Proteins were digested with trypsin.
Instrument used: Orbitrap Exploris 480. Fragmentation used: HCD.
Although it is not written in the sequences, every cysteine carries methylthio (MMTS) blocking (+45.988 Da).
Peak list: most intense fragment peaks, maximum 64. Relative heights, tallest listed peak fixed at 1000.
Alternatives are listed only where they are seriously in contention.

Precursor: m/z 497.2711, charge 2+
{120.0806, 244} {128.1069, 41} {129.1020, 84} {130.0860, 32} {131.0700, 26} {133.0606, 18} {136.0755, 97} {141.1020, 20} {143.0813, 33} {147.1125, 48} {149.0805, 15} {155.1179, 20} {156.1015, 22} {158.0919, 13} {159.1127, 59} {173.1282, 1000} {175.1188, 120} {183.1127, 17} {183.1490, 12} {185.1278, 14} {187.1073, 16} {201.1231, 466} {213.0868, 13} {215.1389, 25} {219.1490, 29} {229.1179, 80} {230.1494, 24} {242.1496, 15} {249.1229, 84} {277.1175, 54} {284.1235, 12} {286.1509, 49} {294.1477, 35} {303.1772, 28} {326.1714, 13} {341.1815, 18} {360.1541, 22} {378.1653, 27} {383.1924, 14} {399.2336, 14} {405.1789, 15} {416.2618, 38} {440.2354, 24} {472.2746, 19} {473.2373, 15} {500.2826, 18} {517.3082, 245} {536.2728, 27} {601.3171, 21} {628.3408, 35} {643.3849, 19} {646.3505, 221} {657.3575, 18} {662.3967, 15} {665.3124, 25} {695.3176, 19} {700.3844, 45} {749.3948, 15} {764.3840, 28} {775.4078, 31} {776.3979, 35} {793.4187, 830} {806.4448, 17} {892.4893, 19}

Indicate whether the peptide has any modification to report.
No reportable modification.

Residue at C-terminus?
R (arginine).

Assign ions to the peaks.
175.1188 y1, 303.1772 y2, 416.2618 y3, 517.3082 y4, 646.3505 y5, 793.4187 y6, 892.4893 y7, 201.1231 b2, 158.0919 y1-17, 286.1509 y2-17, 399.2336 y3-17, 500.2826 y4-17, 628.3408 y5-18, 775.4078 y6-18, 776.3979 y6-17, 183.1127 b2-18, 173.1282 a2, 215.1389 internal-TL, 242.1496 internal-LQ, 249.1229 internal-FE-28, 277.1175 internal-FE, 360.1541 internal-FET-18, 378.1653 internal-FET, 120.0806 Imm-F

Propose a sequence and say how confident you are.
TVFETLQR
Assignment confidence: 99%
Lower-ranked matches: none

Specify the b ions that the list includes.
b2.

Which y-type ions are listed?
y1, y2, y3, y4, y5, y6 and y7.